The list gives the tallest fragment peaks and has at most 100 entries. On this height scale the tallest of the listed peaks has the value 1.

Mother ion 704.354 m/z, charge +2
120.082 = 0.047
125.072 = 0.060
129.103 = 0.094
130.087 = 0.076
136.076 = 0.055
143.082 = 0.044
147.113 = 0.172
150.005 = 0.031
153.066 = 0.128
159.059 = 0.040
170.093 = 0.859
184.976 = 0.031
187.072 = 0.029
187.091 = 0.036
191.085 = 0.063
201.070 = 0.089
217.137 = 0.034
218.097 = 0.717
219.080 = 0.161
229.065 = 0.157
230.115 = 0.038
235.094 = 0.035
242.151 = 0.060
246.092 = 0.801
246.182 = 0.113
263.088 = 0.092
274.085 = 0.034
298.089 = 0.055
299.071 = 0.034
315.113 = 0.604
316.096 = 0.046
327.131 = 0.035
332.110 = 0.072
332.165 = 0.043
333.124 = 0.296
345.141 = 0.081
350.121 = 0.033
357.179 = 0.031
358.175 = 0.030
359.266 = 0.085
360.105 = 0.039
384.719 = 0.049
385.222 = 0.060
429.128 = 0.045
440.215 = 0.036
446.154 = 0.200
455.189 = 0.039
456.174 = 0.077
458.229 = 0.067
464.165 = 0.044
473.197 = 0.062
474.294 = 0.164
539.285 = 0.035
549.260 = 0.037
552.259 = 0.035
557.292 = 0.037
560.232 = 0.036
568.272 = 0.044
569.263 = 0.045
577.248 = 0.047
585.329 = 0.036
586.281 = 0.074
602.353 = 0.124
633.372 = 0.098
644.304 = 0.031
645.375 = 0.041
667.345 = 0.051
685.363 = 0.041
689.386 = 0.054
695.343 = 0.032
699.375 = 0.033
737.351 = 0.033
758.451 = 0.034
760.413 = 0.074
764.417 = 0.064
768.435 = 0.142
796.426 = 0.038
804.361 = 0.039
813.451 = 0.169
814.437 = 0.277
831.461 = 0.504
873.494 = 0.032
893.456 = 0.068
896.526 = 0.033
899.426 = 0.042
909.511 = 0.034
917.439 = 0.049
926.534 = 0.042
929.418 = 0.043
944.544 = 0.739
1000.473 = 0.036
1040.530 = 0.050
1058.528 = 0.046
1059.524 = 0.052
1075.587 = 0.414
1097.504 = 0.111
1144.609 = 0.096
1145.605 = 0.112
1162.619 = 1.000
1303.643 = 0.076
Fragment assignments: 129.103 = y1-H2O, 130.087 = y1-NH3, 147.113 = y1, 191.085 = int(MS-CO), 201.070 = int(MS-H2O), 218.097 = a2, 219.080 = int(MS), 229.065 = b2-NH3, 230.115 = int(QT), 242.151 = int(LQ), 246.092 = b2, 246.182 = y2, 315.113 = b3-H2O, 316.096 = b3-NH3, 327.131 = int(TQD-H2O), 332.110 = int(MSM-H2O), 332.165 = int(SML), 333.124 = b3, 345.141 = int(TQD), 350.121 = int(MSM), 357.179 = int(QDL), 358.175 = int(QTQ), 359.266 = y3, 446.154 = b4-H2O, 458.229 = int(TQDL), 464.165 = b4, 473.197 = int(QTQD), 474.294 = y4, 577.248 = b5, 585.329 = y5-NH3, 602.353 = y5, 695.343 = precursor-H2O++, 813.451 = y7-H2O, 814.437 = y7-NH3, 831.461 = y7, 926.534 = y8-H2O, 944.544 = y8, 1075.587 = y9, 1144.609 = y10-H2O, 1145.605 = y10-H2O 13C, 1162.619 = y10
Top hit: NMSMLQTQDLVK - secure
Mods: none
Matched intensity: 68%
Protein: Delta(3,5)-Delta(2,4)-dienoyl-CoA isomerase, mitochondrial (ECH1, Q13011)
Location: 298-309
Protein's organism: Homo sapiens
Observed mass: 1406.693 Da
Residues the ladder does not order: N1-M2, Q6-T7

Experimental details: Species: Homo sapiens. For these spectra the fragmentation method was HCD.